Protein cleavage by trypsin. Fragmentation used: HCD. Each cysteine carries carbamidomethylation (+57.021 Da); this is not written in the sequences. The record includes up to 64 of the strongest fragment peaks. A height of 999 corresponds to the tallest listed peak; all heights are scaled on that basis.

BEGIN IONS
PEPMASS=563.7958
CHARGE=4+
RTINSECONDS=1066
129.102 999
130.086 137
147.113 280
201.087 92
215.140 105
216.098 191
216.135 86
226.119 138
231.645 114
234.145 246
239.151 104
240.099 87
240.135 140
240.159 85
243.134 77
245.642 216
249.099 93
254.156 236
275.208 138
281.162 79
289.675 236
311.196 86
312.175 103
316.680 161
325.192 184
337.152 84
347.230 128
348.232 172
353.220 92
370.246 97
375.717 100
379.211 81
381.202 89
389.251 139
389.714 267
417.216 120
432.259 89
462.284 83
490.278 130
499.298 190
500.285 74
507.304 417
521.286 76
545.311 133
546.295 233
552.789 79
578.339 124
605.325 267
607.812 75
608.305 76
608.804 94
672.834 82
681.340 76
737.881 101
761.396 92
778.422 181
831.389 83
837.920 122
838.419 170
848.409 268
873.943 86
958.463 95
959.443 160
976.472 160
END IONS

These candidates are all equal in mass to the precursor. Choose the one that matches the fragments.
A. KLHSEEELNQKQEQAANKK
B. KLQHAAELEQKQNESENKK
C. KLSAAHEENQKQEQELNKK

Answer: B
Count the b and y ions that match: 3 for A, 18 for B and 3 for C.

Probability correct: 99%
Peak assignments: 129.102 -> y1-H2O, 130.086 -> y1-NH3, 147.113 -> y1, 201.087 -> AE internal, 215.140 -> EL-CO internal, 243.134 -> EL internal, 245.642 -> b4-NH3++, 254.156 -> b4++, 275.208 -> y2, 281.162 -> b5-NH3++, 289.675 -> b5++, 316.680 -> b6-NH3++, 325.192 -> b6++, 353.220 -> b3-NH3, 370.246 -> b3, 379.211 -> LQH internal, 381.202 -> b7-NH3++, 389.251 -> y3, 389.714 -> b7++, 490.278 -> b4-NH3, 500.285 -> y4-H2O, 507.304 -> b4, 552.789 -> y9++, 578.339 -> b5, 605.325 -> y5, 607.812 -> y10-H2O++, 608.305 -> y10-NH3++, 608.804 -> y10-NH3++ M+1, 681.340 -> y11++, 737.881 -> y12++, 761.396 -> b7-NH3, 778.422 -> b7, 831.389 -> y7-NH3, 837.920 -> y14++, 838.419 -> y14++ M+1, 848.409 -> y7, 958.463 -> y8-H2O, 959.443 -> y8-NH3, 976.472 -> y8